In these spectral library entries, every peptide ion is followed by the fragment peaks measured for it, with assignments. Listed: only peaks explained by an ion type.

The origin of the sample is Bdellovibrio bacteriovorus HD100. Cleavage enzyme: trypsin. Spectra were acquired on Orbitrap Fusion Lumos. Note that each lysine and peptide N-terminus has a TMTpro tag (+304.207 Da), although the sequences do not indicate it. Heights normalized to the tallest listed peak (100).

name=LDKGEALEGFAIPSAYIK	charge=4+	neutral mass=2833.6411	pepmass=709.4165
m/e  height  label
120.080  21  imm. F
238.118  14  int(PSA-H2O)
256.129  12  int(PSA)
418.297  5  b1
419.191  10  int(PSAY)
451.319  77  y1
483.317  6  b3++
491.797  17  y6++
511.829  5  b4++
532.275  4  int(PSAYI)
533.325  5  b2
564.403  46  y2
576.348  23  b5++
602.863  3  b6-H2O++
611.867  64  b6++
668.409  44  b7++
727.466  27  y3
732.929  41  b8++
761.440  100  b9++
798.502  11  y4
834.975  61  b10++
870.493  88  b11++
885.532  14  y5
927.032  11  b12++
982.587  42  y6
Chance of being right: 0.99

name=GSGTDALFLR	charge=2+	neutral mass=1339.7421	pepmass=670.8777
m/e  height  label
271.175  8  y2-NH3
288.202  4  y2
305.215  7  whole tag
362.234  5  b1
435.269  4  y3
607.340  3  b4
619.390  100  y5
661.872  4  p-H2O++
717.389  3  y6-NH3
722.363  31  b5
734.417  3  y6
793.397  24  b6
878.488  4  a7
892.485  3  y8
906.482  22  b7
979.517  7  y9
1053.552  11  b8
Chance of being right: 0.99

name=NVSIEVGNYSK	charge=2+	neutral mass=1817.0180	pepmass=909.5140
m/e  height  label
305.213  55  whole tag
419.259  43  b1
451.320  56  y1
518.323  54  b2
605.357  45  b3
641.852  48  y9-H2O++
718.438  49  b4
847.484  100  b5
872.476  54  y5
901.002  48  p-NH3++
946.555  58  b6
Chance of being right: 0.99